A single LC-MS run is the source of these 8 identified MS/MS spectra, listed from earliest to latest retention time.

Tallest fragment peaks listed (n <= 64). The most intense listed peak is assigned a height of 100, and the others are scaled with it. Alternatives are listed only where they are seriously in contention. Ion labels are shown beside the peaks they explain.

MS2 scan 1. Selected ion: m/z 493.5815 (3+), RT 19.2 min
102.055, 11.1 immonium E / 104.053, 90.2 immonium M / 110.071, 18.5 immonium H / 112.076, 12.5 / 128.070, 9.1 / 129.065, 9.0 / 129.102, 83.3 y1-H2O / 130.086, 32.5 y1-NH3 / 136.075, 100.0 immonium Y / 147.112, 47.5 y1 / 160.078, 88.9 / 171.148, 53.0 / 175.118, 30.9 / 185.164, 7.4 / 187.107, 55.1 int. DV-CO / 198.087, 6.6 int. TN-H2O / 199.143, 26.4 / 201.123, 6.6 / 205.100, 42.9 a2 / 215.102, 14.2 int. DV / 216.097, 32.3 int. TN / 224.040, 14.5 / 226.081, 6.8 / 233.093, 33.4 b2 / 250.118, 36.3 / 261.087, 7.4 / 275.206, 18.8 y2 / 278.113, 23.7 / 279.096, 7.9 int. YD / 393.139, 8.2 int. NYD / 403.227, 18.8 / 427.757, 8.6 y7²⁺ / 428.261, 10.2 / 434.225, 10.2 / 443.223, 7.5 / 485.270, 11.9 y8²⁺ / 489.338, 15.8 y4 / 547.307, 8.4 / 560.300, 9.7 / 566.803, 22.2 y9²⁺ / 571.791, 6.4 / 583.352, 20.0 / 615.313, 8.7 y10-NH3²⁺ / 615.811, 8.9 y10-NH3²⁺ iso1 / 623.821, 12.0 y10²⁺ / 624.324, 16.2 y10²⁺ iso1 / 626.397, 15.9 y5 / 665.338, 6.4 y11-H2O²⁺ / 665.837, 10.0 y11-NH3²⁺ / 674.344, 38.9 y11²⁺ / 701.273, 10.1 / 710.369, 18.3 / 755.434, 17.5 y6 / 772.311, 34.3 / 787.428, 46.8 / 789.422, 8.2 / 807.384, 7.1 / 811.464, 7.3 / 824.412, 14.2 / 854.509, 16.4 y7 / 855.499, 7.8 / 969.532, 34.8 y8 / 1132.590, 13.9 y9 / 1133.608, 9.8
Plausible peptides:
* MTNYDVEHTIKK (99%)
Chemical formula: C64H103N17O21S
Share of listed intensity explained: 59%
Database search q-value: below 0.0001
Residues the ladder does not order: T9-I10
Probable second peptide in the scan: YNYIEGTK, charge 2, m/z 494.24; its peaks: b2 278.113, y4 434.225, y5 547.307, y6 710.369, y7 824.412

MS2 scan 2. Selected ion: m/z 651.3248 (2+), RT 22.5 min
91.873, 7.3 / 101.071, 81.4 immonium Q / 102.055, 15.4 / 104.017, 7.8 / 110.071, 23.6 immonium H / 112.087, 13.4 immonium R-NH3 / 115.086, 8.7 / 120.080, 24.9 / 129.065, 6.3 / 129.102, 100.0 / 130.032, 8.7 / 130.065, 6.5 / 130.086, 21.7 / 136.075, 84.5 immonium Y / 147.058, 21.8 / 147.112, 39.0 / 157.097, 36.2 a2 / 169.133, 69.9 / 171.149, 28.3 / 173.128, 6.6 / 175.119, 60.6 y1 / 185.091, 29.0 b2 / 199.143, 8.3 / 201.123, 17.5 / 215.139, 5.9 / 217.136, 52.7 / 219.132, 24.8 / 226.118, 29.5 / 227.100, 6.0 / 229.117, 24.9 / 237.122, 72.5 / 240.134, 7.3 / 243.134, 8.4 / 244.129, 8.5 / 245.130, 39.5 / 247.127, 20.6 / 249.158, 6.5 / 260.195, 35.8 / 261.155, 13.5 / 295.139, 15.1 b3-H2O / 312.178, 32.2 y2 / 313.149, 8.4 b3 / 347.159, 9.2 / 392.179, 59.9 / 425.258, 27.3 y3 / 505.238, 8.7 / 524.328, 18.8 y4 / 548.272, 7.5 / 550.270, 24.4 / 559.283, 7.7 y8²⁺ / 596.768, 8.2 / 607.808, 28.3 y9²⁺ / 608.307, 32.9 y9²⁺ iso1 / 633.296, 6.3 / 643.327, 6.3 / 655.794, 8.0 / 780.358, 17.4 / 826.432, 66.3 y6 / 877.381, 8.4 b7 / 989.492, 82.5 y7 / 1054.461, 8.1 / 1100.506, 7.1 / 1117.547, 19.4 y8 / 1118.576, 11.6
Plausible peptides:
* SPQYC(pam)QVIHR (99%)
Chemical formula: C56H88N18O16S
Share of listed intensity explained: 42%
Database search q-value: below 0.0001
Residues the ladder does not order: C5-Q6

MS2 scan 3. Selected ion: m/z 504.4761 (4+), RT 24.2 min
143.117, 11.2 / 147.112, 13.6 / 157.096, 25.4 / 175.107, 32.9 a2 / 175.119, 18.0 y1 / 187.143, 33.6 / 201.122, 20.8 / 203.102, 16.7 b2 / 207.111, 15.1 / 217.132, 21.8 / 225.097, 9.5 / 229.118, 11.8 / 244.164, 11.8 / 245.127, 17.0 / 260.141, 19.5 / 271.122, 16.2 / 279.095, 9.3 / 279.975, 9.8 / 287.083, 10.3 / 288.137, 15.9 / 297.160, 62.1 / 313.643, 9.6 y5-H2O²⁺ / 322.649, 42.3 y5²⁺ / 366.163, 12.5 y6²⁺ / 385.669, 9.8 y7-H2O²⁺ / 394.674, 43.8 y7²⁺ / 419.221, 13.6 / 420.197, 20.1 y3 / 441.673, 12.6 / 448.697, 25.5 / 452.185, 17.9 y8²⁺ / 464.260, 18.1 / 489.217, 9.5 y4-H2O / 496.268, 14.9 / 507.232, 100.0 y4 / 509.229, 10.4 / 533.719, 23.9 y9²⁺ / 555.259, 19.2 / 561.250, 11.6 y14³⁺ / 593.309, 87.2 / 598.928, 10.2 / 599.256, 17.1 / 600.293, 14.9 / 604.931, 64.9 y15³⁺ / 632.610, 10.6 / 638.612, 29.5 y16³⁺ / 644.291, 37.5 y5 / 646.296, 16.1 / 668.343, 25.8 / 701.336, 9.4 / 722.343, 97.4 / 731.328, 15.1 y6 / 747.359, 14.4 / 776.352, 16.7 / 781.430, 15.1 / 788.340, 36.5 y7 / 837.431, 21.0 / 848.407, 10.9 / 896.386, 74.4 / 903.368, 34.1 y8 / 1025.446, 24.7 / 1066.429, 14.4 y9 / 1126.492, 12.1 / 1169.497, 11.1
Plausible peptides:
* TTMRPQSFYDGSHSC(pam)AR (99%)
Chemical formula: C83H127N27O28S2
Share of listed intensity explained: 39%
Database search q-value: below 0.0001
Residues the ladder does not order: R4-F8, C15-A16

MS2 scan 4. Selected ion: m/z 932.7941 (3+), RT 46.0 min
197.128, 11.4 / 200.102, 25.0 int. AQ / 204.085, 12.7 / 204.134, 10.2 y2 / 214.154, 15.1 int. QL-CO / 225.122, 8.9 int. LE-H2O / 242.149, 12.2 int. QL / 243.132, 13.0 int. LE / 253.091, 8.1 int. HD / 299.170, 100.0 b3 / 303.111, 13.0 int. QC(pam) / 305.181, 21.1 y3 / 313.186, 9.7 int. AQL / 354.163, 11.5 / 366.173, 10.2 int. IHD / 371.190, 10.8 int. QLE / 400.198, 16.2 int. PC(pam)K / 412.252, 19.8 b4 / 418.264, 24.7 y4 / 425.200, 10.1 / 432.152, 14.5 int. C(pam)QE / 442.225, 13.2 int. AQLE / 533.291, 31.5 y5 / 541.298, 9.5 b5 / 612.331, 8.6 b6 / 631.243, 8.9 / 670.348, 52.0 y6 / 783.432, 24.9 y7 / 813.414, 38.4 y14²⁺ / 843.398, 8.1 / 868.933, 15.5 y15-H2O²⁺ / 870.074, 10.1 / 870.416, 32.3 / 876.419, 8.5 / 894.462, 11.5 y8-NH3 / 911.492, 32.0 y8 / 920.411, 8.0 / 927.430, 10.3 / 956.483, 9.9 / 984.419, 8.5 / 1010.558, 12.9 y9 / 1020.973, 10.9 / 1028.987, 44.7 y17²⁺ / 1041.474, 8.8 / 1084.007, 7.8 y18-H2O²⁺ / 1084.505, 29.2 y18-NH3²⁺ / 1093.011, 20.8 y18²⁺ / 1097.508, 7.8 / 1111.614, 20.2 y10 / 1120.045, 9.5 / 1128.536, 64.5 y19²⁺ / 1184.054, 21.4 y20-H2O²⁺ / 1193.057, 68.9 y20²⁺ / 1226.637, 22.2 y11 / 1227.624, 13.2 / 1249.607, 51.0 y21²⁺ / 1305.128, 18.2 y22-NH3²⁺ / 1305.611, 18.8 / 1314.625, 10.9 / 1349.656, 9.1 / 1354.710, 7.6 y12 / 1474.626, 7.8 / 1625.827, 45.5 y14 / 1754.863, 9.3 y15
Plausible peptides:
* VAQLEAQC(pam)QEPC(pam)KDTVQIHDITGK (99%)
Chemical formula: C117H194N34O41S2
Share of listed intensity explained: 80%
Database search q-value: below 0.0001
Residues the ladder does not order: V1-Q3, C8-Q9, P11-C12, G23-K24

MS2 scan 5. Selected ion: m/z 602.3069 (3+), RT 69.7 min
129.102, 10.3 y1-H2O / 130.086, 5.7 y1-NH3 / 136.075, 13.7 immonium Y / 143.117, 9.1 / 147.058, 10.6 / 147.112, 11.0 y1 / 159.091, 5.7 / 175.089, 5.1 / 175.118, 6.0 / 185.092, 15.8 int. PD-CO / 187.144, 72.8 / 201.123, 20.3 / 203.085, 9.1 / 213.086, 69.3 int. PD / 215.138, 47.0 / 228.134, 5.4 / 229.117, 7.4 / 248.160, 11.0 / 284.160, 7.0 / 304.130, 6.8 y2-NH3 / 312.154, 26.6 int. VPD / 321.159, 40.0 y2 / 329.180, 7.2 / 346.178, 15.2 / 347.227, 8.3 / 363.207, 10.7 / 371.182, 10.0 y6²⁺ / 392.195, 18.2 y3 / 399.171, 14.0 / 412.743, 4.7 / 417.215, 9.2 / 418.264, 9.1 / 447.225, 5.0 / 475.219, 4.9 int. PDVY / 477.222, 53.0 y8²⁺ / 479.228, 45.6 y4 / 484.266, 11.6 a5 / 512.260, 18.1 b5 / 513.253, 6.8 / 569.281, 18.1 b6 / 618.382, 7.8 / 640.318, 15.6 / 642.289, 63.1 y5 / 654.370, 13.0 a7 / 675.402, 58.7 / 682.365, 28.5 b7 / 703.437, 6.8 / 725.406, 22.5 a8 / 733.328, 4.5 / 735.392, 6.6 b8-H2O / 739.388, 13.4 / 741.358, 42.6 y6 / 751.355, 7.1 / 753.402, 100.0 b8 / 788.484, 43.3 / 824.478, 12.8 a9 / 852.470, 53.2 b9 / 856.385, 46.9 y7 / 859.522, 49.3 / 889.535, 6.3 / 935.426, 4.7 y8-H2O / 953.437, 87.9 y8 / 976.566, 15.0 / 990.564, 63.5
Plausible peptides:
* GFGHIGIAVPDVYSAC(pam)K (99%)
Chemical formula: C82H125N21O23S
Share of listed intensity explained: 59%
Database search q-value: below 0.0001
Residues the ladder does not order: G1-I5

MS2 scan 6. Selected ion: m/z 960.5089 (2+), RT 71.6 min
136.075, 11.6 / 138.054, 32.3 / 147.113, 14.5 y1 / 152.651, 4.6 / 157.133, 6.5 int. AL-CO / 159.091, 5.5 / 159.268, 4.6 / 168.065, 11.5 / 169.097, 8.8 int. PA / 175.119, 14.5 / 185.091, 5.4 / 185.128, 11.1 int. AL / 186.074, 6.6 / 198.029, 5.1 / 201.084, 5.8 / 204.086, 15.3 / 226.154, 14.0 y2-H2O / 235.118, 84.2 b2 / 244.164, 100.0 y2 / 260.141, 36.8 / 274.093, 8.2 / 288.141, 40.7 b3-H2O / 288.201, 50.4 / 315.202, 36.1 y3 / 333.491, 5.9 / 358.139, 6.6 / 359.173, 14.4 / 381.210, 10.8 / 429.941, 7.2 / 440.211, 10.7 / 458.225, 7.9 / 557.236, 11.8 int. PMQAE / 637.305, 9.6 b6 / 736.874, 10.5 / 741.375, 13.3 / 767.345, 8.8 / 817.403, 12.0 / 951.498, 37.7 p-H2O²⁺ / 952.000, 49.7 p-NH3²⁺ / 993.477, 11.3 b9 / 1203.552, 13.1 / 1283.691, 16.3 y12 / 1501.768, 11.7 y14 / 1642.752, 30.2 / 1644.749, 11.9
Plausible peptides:
* HPALSMPMQAEVTLVAPK (90%)
Chemical formula: C85H142N22O24S2
Share of listed intensity explained: 55%
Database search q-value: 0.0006
Residues the ladder does not order: H1-P2, A3-L4, S5-M6, P7-Q9, A10-V15

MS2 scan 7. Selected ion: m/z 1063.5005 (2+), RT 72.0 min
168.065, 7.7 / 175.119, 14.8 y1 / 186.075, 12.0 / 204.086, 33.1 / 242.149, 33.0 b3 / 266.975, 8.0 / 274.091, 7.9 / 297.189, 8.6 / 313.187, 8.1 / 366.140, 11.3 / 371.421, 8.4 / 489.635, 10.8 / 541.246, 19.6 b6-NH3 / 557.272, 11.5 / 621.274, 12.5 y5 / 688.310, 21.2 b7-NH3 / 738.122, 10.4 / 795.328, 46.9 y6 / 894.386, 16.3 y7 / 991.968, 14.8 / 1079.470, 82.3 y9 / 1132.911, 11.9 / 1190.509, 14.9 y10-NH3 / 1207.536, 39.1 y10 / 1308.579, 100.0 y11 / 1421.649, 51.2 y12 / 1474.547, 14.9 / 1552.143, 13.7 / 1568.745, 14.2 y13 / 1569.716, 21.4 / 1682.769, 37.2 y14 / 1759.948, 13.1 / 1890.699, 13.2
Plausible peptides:
* GALMANFLTQGQVC(pam)C(pam)NGTR (98%)
Chemical formula: C87H144N28O28S3
Share of listed intensity explained: 68%
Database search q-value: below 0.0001
Residues the ladder does not order: G1-L3, M4-A5, G11-Q12, C15-T18

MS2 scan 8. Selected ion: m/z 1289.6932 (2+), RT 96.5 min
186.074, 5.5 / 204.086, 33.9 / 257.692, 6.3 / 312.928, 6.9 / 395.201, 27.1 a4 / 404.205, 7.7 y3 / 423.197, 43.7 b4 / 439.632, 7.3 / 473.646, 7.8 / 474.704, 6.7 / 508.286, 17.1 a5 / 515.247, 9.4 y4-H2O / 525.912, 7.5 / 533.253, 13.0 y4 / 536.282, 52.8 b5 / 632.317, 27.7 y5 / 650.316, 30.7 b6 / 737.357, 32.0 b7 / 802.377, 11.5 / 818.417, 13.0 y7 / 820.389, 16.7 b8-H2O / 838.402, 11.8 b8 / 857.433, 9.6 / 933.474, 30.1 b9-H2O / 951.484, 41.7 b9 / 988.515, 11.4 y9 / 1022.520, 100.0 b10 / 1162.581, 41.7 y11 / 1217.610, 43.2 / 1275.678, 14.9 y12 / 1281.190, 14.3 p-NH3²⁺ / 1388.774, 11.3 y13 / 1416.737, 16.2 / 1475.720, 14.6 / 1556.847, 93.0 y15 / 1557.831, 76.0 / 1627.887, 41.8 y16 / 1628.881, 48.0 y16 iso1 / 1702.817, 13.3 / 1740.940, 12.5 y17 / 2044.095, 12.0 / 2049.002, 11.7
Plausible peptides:
* AVDHINSTIAPALISSGLSVVEQEK (99%)
Chemical formula: C112H188N30O39
Share of listed intensity explained: 72%
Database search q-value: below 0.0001
Residues the ladder does not order: A1-H4, P11-A12, G17-L18, S19-V20, Q23-K25

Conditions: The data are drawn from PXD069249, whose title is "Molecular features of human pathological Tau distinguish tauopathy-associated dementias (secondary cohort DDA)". Sample: Homo sapiens. Pathological Tau was isolated from post-mortem brain tissue of people with different tauopathies to find disease-specific molecular features. This subset compares progressive supranuclear palsy, corticobasal degeneration and Pick's disease in one brain region (Brodmann area 39). The sample: material: brain tissue, Brodmann area 39; extract: sarkosyl-insoluble fraction; clinical group: Pick's disease. Proteolytic enzyme: trypsin. Fragmentation by HCD; spectra measured on Q Exactive HF.